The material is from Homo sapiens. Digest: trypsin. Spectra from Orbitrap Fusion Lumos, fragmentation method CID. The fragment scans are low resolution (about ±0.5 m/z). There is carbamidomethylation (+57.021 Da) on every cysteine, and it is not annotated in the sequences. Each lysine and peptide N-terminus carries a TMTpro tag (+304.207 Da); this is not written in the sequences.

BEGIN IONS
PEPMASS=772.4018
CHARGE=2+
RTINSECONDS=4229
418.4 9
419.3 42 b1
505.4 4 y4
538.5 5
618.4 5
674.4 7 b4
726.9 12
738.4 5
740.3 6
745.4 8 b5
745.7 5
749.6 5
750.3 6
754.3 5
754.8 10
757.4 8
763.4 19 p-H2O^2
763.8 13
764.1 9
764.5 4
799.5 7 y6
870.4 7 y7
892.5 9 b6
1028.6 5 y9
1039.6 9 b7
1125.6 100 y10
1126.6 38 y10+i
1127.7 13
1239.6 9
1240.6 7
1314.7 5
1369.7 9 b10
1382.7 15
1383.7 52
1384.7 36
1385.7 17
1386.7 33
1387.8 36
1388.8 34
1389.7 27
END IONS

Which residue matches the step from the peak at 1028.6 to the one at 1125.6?
The difference is 97.0, which corresponds to proline (P), residue mass 97.1.

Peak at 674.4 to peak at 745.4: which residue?
The gap equals 71.0 and corresponds to alanine (A), which has a residue mass of 71.0.

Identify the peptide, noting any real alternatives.
NPSAAFFCVAR
Confidence in the match: 0.99
Not ruled out: none

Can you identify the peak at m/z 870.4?
At m/z 870.4: y7, corresponding to the last 7 residues (AFFCVAR), charge 1+.

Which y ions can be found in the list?
y4, y6, y7, y9 and y10.